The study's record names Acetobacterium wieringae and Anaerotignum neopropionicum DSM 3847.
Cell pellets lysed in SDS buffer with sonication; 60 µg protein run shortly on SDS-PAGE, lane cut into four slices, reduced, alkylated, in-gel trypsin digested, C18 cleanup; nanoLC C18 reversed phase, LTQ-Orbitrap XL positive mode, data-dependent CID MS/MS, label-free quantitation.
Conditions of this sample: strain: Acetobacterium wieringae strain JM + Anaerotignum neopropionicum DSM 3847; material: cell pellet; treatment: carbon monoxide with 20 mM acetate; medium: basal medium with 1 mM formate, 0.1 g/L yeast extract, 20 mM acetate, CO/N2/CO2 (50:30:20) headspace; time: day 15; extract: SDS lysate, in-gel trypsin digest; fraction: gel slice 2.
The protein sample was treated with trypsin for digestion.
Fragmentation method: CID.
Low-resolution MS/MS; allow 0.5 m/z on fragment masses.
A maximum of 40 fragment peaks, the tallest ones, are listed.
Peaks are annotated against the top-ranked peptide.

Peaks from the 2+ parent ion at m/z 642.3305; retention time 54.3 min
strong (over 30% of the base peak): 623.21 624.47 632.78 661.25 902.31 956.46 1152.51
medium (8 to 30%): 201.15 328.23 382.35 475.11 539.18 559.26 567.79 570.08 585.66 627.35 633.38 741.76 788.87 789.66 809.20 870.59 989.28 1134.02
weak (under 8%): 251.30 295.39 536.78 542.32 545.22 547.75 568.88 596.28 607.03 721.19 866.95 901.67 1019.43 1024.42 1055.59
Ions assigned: 382.35 (y3 +SYL) | 623.21 (y6 +GAL) | 809.20 (y8 +GE) | 956.46 (y9 +F) | 1055.59 (y10 +V) | 328.23 (b3 +DIV) | 475.11 (b4 +F) | 661.25 (b6 +GE) | 902.31 (b9 +GAL) | 989.28 (b10 +S) | 1152.51 (b11 +Y) | 201.15 (a2) | 633.38 (parent-H2O++)
Best match: DIVFGEGALSYL
Assignment confidence: 0.99
Calculated mass: 1282.6445 Da | Mass error: +1.5 ppm | Bond coverage: 7 of 11 | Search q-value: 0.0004 | Protein: Iron-containing alcohol dehydrogenase (FXB42_01820, A0A5D0WWM4) | Location: 11-22 | Species: Acetobacterium wieringae